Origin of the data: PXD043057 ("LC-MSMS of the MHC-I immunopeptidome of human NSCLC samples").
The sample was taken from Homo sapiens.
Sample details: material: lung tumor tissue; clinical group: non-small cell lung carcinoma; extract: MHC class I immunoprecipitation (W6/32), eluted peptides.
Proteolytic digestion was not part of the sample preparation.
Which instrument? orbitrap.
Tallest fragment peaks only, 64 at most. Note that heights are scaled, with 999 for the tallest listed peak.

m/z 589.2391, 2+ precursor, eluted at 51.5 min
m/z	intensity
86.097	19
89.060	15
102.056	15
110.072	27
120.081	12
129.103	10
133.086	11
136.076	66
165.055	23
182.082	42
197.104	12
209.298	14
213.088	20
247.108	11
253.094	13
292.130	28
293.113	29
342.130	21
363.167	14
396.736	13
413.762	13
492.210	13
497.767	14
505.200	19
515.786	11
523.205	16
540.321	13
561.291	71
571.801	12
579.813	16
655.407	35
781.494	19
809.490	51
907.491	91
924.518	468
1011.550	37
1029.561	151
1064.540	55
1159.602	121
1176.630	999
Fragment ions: 182.082 y1 +Y, 523.205 y4 +PDE, 292.130 b2 +YQ, 363.167 b3 +A, 492.210 b4 +E, 293.113 y2-H2O, 505.200 y4-H2O, 102.056 Imm-E, 136.076 Imm-Y
Putative peptide: YQAEYPDEY
Est. probability: 90%
Competing matches: none
Molecular formula: C54H68N10O20
Calculated monoisotopic mass: 1176.4611 Da
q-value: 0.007
Source protein: Calponin-3 (CNN3, Q15417)
Position in protein: 300-308
Measured neutral mass: 1176.464 Da
Residues the ladder does not order: Y1-Q2, P6-E8